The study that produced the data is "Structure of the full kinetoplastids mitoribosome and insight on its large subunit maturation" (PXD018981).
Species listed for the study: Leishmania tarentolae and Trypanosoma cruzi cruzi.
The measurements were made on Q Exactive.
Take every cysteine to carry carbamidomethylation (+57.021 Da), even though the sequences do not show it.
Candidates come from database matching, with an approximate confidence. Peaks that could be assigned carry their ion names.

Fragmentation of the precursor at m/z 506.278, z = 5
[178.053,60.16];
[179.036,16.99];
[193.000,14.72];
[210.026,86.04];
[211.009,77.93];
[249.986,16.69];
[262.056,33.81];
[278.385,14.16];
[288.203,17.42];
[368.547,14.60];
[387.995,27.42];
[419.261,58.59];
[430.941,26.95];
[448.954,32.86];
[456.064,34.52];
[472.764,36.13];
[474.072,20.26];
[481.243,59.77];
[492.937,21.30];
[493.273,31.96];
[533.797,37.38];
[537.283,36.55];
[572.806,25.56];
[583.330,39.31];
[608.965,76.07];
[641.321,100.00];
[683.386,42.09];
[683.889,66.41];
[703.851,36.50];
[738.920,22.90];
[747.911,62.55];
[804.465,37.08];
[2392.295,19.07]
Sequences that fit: unidentified
Measured neutral mass: 2526.354 Da